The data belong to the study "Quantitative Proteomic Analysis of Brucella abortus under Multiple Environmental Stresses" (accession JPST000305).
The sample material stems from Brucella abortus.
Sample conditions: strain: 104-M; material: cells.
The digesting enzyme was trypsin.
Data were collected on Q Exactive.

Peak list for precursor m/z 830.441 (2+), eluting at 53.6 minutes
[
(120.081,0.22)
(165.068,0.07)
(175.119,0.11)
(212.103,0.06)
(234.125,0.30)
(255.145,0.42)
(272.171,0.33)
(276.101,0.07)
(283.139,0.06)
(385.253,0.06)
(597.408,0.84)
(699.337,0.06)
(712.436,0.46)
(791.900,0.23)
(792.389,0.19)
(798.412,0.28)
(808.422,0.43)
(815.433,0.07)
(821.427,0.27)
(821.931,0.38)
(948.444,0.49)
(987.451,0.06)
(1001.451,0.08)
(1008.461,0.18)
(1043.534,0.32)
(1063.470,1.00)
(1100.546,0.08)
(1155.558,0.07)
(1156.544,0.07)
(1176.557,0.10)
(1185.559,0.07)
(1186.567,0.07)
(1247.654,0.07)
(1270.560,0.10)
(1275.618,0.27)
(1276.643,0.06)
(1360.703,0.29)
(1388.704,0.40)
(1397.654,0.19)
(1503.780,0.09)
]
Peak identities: no ion series assigned
Shortlist: unassigned
Neutral mass: 1658.867 Da